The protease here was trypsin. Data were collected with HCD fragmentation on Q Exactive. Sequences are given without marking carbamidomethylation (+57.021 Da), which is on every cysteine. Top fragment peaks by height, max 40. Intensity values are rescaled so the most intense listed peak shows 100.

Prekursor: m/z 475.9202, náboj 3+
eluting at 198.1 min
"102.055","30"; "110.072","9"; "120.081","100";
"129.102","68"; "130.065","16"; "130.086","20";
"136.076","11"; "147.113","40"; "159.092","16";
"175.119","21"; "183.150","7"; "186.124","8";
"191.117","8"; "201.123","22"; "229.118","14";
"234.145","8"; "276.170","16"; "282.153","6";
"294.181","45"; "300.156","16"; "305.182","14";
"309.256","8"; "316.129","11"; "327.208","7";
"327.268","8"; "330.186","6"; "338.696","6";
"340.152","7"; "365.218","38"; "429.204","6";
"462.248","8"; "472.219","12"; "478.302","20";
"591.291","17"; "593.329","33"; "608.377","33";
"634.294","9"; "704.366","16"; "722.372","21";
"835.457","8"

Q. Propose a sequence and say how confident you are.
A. FKWELEDLAFK [0.99]

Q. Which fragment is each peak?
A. 147.113 (y1) | 294.181 (y2) | 365.218 (y3) | 478.302 (y4) | 593.329 (y5) | 722.372 (y6) | 835.457 (y7) | 276.170 (b2) | 462.248 (b3) | 591.291 (b4) | 129.102 (y1-H2O) | 130.086 (y1-NH3) | 201.123 (int DL-CO) | 229.118 (int DL) | 300.156 (int DLA) | 316.129 (int WE) | 102.055 (E immonium) | 120.081 (F immonium) | 159.092 (W immonium)

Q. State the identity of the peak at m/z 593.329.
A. The peak at m/z 593.329 belongs to y5, i.e. the last 5 residues (DLAFK), charge 1+.

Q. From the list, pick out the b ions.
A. b2, b3 and b4.

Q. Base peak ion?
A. mz=120.081; ion=F immonium; description=the immonium ion of phenylalanine